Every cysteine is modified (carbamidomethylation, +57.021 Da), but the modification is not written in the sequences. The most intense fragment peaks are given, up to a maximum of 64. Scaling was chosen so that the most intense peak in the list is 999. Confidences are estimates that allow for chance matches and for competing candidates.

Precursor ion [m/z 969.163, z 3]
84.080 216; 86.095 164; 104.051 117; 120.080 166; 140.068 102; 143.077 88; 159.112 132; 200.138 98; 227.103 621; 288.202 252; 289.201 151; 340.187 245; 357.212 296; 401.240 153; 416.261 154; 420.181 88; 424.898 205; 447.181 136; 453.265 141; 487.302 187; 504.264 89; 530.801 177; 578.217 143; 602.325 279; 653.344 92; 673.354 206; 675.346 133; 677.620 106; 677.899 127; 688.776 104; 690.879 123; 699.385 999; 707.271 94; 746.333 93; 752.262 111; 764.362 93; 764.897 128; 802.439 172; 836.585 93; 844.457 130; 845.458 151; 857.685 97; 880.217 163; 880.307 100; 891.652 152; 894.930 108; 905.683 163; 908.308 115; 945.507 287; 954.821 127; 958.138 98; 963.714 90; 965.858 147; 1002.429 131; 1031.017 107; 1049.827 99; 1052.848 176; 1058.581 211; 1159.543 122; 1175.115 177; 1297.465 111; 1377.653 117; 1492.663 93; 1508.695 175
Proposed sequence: SVGLFANIESPDFMPELITK[Carbamyl]ADAQLR, low, 40%
Annotated peaks: 86.095 (imm. L/I), 104.051 (imm. M), 120.080 (imm. F), 159.112 (a2), 227.103 (internal-PE), 288.202 (y2), 340.187 (internal-PEL), 357.212 (b4), 416.261 (y3), 447.181 (internal-SPDF), 453.265 (internal-PELI), 487.302 (y4), 602.325 (y5), 673.354 (y6), 690.879 (y12-NH3^2+), 699.385 (y12^2+), 764.897 (y13^2+), 802.439 (b8), 844.457 (y7), 945.507 (y8), 1058.581 (y9), 1377.653 (b13), 1508.695 (b14)

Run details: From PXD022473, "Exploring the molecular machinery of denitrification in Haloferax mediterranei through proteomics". Sample from Haloferax mediterranei ATCC 33500. Cleaved with trypsin. Fragmentation | CID.